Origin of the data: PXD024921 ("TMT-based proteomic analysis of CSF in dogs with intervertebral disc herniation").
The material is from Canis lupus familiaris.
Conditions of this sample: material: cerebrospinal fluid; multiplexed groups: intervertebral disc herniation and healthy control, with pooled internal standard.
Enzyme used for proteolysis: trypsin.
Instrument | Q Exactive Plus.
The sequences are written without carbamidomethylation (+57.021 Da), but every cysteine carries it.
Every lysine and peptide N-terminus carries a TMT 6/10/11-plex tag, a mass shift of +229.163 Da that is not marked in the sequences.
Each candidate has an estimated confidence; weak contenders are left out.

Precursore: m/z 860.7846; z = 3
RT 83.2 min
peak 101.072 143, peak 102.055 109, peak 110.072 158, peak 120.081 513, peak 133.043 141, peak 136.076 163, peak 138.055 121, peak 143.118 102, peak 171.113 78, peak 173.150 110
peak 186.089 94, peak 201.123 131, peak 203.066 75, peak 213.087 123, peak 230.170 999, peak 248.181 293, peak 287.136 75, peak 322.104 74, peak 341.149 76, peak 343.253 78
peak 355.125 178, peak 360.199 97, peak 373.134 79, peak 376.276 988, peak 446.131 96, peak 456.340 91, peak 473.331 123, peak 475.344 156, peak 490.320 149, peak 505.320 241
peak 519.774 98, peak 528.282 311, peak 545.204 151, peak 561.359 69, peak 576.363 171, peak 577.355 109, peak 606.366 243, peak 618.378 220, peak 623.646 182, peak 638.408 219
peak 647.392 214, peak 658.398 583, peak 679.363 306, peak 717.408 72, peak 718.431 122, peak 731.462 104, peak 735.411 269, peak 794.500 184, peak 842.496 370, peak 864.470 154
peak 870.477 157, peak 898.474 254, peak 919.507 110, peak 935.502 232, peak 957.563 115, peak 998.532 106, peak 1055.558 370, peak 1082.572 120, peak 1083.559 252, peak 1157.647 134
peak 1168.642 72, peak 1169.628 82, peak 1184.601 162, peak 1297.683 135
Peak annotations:
- 376.276: y1 +K
- 505.320: y2 +E
- 606.366: y3 +T
- 735.411: y4 +E
- 898.474: y5 +Y
- 1083.559: y7 +GQ
- 1184.601: y8 +T
- 343.253: b1 +L
- 456.340: b2 +L
- 658.398: b4 +SD
- 870.477: b6 +PD
- 998.532: b7 +Q
- 1055.558: b8 +G
- 1168.642: b9 +I
- 1297.683: b10 +E
- 287.136: internal TGQ
- 341.149: internal PDQ
- 101.072: imm Q
- 102.055: imm E
- 136.076: imm Y
- 230.170: whole tag
Ranking:
- LLSDPDQGIEVTGQYETEK: 99%
Molecular formula: C107[13C]8H184N24[15N]2O40 | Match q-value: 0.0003 | Protein match: Inter-alpha-trypsin inhibitor heavy chain 4 (ITIH4, A0A8C0M760) | Observed mass: 2579.332 Da